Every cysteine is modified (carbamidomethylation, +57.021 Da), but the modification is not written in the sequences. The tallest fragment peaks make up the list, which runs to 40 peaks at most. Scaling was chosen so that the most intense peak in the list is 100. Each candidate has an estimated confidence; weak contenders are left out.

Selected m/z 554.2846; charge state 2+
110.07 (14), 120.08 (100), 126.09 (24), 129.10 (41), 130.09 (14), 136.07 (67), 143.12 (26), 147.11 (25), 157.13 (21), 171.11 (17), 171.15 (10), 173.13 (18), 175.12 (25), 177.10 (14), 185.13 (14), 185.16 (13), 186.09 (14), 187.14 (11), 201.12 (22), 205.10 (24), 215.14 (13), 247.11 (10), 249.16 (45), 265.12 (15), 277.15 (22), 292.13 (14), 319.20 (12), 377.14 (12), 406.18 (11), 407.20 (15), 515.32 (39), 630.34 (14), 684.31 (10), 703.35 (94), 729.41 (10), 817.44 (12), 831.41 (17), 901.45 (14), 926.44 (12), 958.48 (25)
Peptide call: IYQPSLACR (99%)
Molecular formula: C48H78N14O14S | Mass error: +0.3 ppm | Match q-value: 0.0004 | Residues whose order the peaks leave open: I1-Y2, P4-L6, A7-C8
Annotation: 136.07: imm. Y, 175.12: y1+, 249.16: a2+, 277.15: b2+, 406.18: y3+, 407.20: y7-H2O++, 703.35: y6+, 831.41: y7+

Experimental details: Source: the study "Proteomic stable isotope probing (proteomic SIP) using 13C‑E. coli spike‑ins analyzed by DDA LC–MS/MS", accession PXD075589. Sample details: organism: mouse gut microbiome with Escherichia coli spike-in; material: feces peptides spiked with E. coli peptides; treatment: 13C-labeled E. coli peptide spike-in; dose: 50 atom% 13C. The digestion used trypsin. Instrument: Orbitrap Fusion (fragmentation by HCD).